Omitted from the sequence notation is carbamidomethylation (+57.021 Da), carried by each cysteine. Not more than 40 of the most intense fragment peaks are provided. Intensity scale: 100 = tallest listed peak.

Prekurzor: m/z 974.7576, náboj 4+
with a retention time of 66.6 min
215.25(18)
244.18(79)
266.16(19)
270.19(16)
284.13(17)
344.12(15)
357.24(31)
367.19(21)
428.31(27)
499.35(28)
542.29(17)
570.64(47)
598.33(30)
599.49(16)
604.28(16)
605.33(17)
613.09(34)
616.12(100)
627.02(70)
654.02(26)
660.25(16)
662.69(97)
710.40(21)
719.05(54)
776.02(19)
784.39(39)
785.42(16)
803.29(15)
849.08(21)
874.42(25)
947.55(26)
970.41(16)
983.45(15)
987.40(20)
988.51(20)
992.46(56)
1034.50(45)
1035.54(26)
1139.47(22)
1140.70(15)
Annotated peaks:
244.18 → y2 +PK
357.24 → y3 +L
428.31 → y4 +A
499.35 → y5 +A
598.33 → y6 +V
784.39 → y7 +W
947.55 → y8 +Y
1034.50 → y9 +S
270.19 → b3 +GIV
344.12 → b6++ +WCA
1139.47 → b10
570.64 → b10++
627.02 → b11++ +L
662.69 → b12++ +A
719.05 → b13++ +L
849.08 → b15++ +LM[Oxidation]
992.46 → b18++ +SQA
616.12 → y11++ or b5
983.45 → b18-NH3++ or b18-H2O++
970.41 → precursor-H2O++++
785.42 → y7 isotope
1035.54 → y9 isotope
Sequences that fit:
1) GIVWCASHNNLALLM[Oxidation]SQAGPSVTIEPVSYWVAALPK (0.90)
Molecular formula: C177H275N45O50S2; Calculated monoisotopic mass: 3894.9801 Da; Error: +5.4 ppm; Explained intensity: 71%; Bond coverage: 16 of 35; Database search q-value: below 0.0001

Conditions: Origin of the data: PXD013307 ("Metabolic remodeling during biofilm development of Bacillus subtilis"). Taxon: Bacillus subtilis subsp. subtilis NCIB 3610 = ATCC 6051 = DSM 10. Experimental condition: strain: NCIB 3610; material: pellicle biofilm cells; time: 28 h. Digestion protease: trypsin. How were the ions fragmented? By HCD. Fragment m/z values are accurate only to about 0.5.